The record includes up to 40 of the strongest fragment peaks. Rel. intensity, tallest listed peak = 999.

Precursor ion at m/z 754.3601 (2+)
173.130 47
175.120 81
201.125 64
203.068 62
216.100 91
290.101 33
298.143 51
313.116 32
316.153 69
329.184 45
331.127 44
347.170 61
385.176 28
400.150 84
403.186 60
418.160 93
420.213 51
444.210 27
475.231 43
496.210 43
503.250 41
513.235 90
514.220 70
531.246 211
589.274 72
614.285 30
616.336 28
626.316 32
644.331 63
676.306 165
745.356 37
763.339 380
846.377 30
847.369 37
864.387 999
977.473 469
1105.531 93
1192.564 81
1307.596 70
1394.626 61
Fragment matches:
- y1 +R, 175.12
- y3 +GD, 347.17
- y4 +Q, 475.23
- y5 +N, 589.27
- y6 +S, 676.31
- y7 +S, 763.34
- y8 +T, 864.39
- y9 +I, 977.47
- y10 +Q, 1105.53
- y11 +S, 1192.56
- y12 +D, 1307.60
- y13 +S, 1394.63
- b2 +IS, 201.13
- b3 +D, 316.15
- b4 +S, 403.19
- b5 +Q, 531.25
- b6 +I, 644.33
- y8-H2O, 846.38
- y8-NH3, 847.37
- b3-H2O, 298.14
- b4-H2O, 385.18
- b5-H2O, 513.24
- b5-NH3, 514.22
- b6-H2O, 626.32
- a2, 173.13
- a5, 503.25
- a6, 616.34
- parent-H2O++, 745.36
- SD internal, 203.07
- SQ internal, 216.10
- SDS internal, 290.10
- DSQ-H2O internal, 313.12
- SQI internal, 329.18
- DSQ internal, 331.13
- SDSQ internal, 418.16
- DSQI internal, 444.21
Shortlist:
  ISDSQITSSNQGDR [high]
Modifications: none
Elemental formula: C58H98N20O27
Monoisotopic mass: 1506.6910 Da
Precursor mass error: +9.7 ppm
Share of listed intensity explained: 95%
Cleavages seen: 12 of 13
From protein: Neuropilin-1 (NRP1, O14786)
Position in protein: 442-455
Organism: Homo sapiens
Observed mass: 1506.706 Da
Residues the ladder does not order: G12-D13

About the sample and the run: Sample organism: Homo sapiens. Peptides were fragmented with HCD.